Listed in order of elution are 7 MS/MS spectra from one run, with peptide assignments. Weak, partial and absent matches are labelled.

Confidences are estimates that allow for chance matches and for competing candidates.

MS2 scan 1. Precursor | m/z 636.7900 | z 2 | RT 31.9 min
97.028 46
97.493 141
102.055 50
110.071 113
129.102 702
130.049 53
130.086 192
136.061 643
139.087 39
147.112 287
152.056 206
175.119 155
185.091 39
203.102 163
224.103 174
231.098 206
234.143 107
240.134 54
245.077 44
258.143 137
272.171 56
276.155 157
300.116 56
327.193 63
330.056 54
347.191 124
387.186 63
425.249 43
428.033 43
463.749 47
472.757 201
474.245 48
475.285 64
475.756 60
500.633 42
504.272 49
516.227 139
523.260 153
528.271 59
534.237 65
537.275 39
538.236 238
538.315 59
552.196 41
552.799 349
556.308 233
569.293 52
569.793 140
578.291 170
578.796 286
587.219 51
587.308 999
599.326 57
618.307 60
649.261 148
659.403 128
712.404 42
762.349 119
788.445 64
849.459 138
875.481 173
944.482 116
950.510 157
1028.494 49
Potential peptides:
1. TES(ph)SEALKAEK - 0.98
Modifications: phosphorylation on S3
Molecular formula: C49H86N13O24P
Intensity explained: 31%
Annotation: 129.102 [y1-H2O], 147.112 [y1], 231.098 [b2], 472.757 [y9-H3PO4++], 130.086 [y1-NH3], 875.481 [y8], 203.102 [a2], 276.155 [y2], 258.143 [y2-H2O], 659.403 [y6], 347.191 [y3], 788.445 [y7], 475.285 [y4], 300.116 [b3-H3PO4], 102.055 [imm. E], 1028.494 [b10-H3PO4], 537.275 [y10-H3PO4++]

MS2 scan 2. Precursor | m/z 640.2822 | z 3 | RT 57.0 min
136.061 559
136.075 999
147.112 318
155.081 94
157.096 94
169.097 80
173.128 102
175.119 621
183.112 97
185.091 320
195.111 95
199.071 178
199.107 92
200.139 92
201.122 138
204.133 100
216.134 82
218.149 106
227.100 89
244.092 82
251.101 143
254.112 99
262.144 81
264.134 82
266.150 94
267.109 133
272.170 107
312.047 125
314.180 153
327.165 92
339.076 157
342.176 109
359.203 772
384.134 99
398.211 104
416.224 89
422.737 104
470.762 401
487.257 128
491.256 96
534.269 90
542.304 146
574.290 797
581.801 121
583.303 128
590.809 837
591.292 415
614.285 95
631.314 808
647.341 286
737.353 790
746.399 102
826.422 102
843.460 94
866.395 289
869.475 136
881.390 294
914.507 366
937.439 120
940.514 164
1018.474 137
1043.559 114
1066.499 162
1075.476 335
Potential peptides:
1. KGQPGYPSS(ph)AEYSQPSR - 0.55
2. KGQPGYPS(ph)SAEYSQPSR - 0.40
These differ only in where the modification sits.
Annotation for the leading candidate: 136.075 [imm. Y], 631.314 [b6], 574.290 [y5], 737.353 [y6], 359.203 [y3], 175.119 [y1], 866.395 [y7], 314.180 [b3], 487.257 [y4], 937.439 [y8], 342.176 [y3-NH3], 614.285 [b6-NH3], 169.097 [b2-NH3]

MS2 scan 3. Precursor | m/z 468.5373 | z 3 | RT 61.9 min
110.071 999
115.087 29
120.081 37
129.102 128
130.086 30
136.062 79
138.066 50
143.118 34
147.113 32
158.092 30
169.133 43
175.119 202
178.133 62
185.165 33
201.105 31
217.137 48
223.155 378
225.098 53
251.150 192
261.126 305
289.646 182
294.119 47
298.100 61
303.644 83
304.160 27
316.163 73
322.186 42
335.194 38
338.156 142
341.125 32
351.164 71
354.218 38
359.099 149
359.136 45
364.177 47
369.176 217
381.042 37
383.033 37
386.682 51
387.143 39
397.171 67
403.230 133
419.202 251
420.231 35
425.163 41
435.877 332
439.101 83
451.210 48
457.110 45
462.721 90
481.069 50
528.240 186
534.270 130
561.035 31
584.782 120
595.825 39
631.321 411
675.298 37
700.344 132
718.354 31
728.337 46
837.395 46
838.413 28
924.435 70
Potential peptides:
1. HIMSHS(ph)PMVER - 0.98
Modifications: phosphorylation on S6
Molecular formula: C55H91N18O19PS2
Intensity explained: 64%
Annotation: 110.071 [imm. H], 631.321 [y5], 223.155 [a2], 435.877 [parent-H3PO4+++], 419.202 [y7-H3PO4++], 175.119 [y1], 251.150 [b2], 528.240 [y9-H3PO4++], 338.156 [b6-H3PO4++], 403.230 [y3], 700.344 [y6-H3PO4], 534.270 [y4], 584.782 [y10-H3PO4++], 462.721 [y8-H3PO4++], 303.644 [b5++], 316.163 [y5++], 924.435 [y8-H3PO4], 225.098 [int. SH], 386.682 [b7-H3PO4++], 451.210 [b4-H2O], 364.177 [b3-H2O], 837.395 [y7-H3PO4], 387.143 [b6++], 675.298 [b6-H3PO4], 158.092 [y1-NH3], 304.160 [y2]

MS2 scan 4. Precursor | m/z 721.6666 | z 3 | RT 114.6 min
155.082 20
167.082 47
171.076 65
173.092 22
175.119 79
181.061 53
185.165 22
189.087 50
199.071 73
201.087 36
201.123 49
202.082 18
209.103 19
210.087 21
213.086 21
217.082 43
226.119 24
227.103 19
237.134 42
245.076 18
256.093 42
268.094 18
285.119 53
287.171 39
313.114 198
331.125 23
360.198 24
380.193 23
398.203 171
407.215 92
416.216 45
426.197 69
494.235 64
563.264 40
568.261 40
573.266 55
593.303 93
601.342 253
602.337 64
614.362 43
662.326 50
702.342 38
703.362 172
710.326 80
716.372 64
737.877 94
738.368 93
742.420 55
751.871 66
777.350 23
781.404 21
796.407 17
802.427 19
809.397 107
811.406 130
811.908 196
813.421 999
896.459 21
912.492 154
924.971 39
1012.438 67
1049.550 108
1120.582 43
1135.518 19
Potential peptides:
1. ESGGLFS(ph)PSTAHVPDGALGQR - 0.99
Modifications: phosphorylation on S7
Molecular formula: C89H140N27O34P
Intensity explained: 68%
Annotation: 813.421 [y8], 601.342 [y6], 313.114 [b4-H2O], 811.908 [y16-H3PO4++ isotope], 703.362 [y14++], 912.492 [y9], 811.406 [y16-H3PO4++], 1049.550 [y10], 737.877 [y15-H3PO4++], 593.303 [int. PSTAHV], 407.215 [y8++], 175.119 [y1], 199.071 [b2-H2O], 426.197 [b5-H2O], 716.372 [y7], 494.235 [int. PSTAH], 573.266 [b6-H2O], 189.087 [a2], 217.082 [b2], 1120.582 [y11], 237.134 [int. HV], 256.093 [b3-H2O], 924.971 [y19-H3PO4++], 360.198 [y3], 331.125 [b4], 173.092 [int. TA], 896.459 [y18-H3PO4++], 213.086 [int. PD], 155.082 [int. TA-H2O], 209.103 [int. AH], 202.082 [int. SGG]

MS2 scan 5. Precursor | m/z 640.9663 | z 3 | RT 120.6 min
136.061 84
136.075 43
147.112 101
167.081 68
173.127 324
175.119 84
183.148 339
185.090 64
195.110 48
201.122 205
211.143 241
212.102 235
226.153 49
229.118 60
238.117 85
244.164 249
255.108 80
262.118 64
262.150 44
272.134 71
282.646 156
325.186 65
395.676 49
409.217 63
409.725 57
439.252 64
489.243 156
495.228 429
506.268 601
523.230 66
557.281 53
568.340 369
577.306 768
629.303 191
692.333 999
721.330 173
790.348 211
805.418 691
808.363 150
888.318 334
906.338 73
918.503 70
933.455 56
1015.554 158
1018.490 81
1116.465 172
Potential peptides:
1. DRPGS(ph)PESPLLDAPFSR - 0.99
Modifications: phosphorylation on S5
Molecular formula: C80H126N23O30P
Intensity explained: 71%
Protein's organism: Macaca mulatta
Annotation: 692.333 [y6], 577.306 [y5], 805.418 [y7], 506.268 [y4], 495.228 [b5-H3PO4], 183.148 [int. PL-CO], 888.318 [b8-H2O], 211.143 [int. PL], 201.122 [int. LD-CO], 721.330 [b7-H3PO4], 1116.465 [b10], 1015.554 [y9], 489.243 [y4-NH3], 808.363 [b8-H3PO4], 175.119 [y1], 1018.490 [b10-H3PO4], 255.108 [b2-NH3], 906.338 [b8], 272.134 [b2], 918.503 [y8], 167.081 [int. SP-H2O], 439.252 [int. PLLD], 185.090 [int. SP], 409.217 [y3], 229.118 [int. LD], 262.150 [y2]

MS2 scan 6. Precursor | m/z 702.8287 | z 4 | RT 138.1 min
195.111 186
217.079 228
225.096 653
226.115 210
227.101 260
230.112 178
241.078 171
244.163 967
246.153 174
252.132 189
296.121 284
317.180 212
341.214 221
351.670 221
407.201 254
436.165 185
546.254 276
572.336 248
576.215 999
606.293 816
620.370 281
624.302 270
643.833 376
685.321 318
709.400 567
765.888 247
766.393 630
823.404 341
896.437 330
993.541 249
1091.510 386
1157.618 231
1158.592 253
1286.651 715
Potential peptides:
1. SHS(ph)LAQPSEFDSGVETFSIHAEKPK - 0.70
2. SHSLAQPS(ph)EFDSGVETFSIHAEKPK - 0.10
These differ only in where the modification sits.
Annotation for the leading candidate: 576.215 [b5], 244.163 [y2], 606.293 [b6-H3PO4], 1286.651 [y11], 225.096 [b2], 709.400 [y6], 643.833 [y11++], 896.437 [y16++], 407.201 [b4-H3PO4], 572.336 [y5], 1157.618 [y10], 217.079 [int. SE], 226.115 [int. QP], 436.165 [b8-NH3++]

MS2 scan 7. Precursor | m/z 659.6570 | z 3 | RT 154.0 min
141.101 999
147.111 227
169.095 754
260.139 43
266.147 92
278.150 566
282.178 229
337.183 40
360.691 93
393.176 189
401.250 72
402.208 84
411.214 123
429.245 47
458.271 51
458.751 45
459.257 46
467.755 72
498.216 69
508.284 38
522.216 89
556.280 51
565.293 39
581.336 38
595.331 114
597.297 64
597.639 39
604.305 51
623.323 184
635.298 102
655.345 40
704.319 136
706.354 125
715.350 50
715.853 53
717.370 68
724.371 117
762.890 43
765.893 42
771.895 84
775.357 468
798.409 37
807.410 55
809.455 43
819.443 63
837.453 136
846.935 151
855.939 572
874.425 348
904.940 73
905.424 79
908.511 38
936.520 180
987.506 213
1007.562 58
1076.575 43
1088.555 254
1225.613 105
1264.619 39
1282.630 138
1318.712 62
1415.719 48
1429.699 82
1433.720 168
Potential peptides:
1. APPALFGHTLVAS(ph)LEDMK - 0.99
Modifications: phosphorylation on S13
Molecular formula: C86H138N21O28PS
Intensity explained: 69%
Annotation: 141.101 [a2], 169.095 [b2], 855.939 [y16-H3PO4++], 278.150 [y2], 775.357 [y7-H3PO4], 874.425 [y8-H3PO4], 1088.555 [y10-H3PO4], 282.178 [int. PAL], 147.111 [y1], 987.506 [y9-H3PO4], 393.176 [y3], 623.323 [int. PALFGH], 1282.630 [y12-H3PO4], 704.319 [y6-H3PO4], 1225.613 [y11-H3PO4], 635.298 [y5], 266.147 [b3], 522.216 [y4], 771.895 [y14-H3PO4++], 1429.699 [y13-H3PO4], 807.410 [y15-H3PO4++], 715.853 [y13-H3PO4++ isotope], 715.350 [y13-H3PO4++], 429.245 [int. PALF], 260.139 [y2-H2O], 337.183 [b4]

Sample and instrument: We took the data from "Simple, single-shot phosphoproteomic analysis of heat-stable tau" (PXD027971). Species in the dataset: Macaca mulatta and Rattus norvegicus. Proteolysis was carried out with trypsin. Acquisition instrument: Q Exactive.